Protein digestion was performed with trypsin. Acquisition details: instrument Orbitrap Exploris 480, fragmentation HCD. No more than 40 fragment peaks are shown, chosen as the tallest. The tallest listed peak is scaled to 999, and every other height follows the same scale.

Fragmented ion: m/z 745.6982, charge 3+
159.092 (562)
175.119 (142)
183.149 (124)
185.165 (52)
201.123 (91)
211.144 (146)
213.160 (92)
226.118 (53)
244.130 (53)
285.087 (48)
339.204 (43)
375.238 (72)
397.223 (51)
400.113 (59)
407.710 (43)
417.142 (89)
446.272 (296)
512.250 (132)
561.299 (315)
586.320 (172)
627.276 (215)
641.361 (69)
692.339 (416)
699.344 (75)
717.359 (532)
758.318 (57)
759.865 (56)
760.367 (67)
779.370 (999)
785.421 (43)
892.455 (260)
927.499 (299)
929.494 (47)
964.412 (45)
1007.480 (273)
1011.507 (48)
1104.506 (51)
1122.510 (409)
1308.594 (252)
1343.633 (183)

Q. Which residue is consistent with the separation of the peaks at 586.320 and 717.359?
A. The difference is 131.039, which corresponds to methionine (M), residue mass 131.040.

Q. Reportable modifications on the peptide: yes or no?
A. No, none.

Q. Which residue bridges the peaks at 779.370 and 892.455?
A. For a gap of 113.085, the match is leucine or isoleucine (L/I), with residue mass 113.084.

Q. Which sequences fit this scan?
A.
1. DKLSAAMPLWDDLSMDATVR	99%

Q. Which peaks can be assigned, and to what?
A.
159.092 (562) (immonium W)
175.119 (142) (y1)
183.149 (124) (int(PL-CO))
185.165 (52) (n/a)
201.123 (91) (int(LS))
211.144 (146) (int(PL))
213.160 (92) (n/a)
226.118 (53) (b2-H2O)
244.130 (53) (b2)
285.087 (48) (n/a)
339.204 (43) (b3-H2O)
375.238 (72) (y3)
397.223 (51) (int(PLW))
400.113 (59) (n/a)
407.710 (43) (b8²⁺)
417.142 (89) (int(WDD))
446.272 (296) (y4)
512.250 (132) (int(PLWD))
561.299 (315) (y5)
586.320 (172) (b6)
627.276 (215) (int(PLWDD))
641.361 (69) (n/a)
692.339 (416) (y6)
699.344 (75) (b7-H2O)
717.359 (532) (b7)
758.318 (57) (n/a)
759.865 (56) (y13²⁺)
760.367 (67) (y13²⁺+i)
779.370 (999) (y7)
785.421 (43) (n/a)
892.455 (260) (y8)
927.499 (299) (b9)
929.494 (47) (n/a)
964.412 (45) (n/a)
1007.480 (273) (y9)
1011.507 (48) (n/a)
1104.506 (51) (y10-H2O)
1122.510 (409) (y10)
1308.594 (252) (y11)
1343.633 (183) (b12)